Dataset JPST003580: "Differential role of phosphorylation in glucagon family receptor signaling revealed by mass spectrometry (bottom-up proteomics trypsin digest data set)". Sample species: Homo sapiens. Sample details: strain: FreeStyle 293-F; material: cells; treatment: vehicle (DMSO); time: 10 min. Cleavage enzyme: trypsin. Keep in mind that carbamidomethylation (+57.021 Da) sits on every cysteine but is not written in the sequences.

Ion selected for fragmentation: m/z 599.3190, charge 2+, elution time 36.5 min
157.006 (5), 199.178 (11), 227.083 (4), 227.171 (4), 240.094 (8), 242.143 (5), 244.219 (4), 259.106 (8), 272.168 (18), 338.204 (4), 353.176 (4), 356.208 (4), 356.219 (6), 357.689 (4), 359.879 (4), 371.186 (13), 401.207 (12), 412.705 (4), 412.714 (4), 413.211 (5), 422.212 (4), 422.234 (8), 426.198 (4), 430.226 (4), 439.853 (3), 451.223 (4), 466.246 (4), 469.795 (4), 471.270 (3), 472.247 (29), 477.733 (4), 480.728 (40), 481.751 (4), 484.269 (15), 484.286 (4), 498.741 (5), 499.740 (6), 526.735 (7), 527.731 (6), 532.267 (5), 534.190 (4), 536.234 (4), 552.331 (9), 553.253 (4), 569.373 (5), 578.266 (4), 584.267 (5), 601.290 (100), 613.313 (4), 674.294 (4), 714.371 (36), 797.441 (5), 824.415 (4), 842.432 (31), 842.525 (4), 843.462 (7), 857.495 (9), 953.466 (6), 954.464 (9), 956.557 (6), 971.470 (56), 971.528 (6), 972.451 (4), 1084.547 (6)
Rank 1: LLEQIEAEPR, 99%
Calculated monoisotopic mass: 1196.6401 Da | Precursor mass error: -13.9 ppm | Intensity explained: 63% | Precursor neutral mass: 1196.623 Da
What each peak is:
ion	m/z
y5	601.29
y8	971.47
y6	714.37
y7	842.43
y4	472.25
y2	272.17
b4	484.27
internal LEQ	371.19
y3	401.21
a2	199.18
y8-NH3	954.46
y8-H2O	953.47
b3	356.22
y9	1084.55
y5-NH3	584.27
b7	797.44
y7-NH3^2	413.21
internal LEQ-H2O	353.18
b2	227.17
y7-H2O	824.42
y7-H2O^2	412.71
y8-NH3^2	477.73
y6^2	357.69
b3-H2O	338.20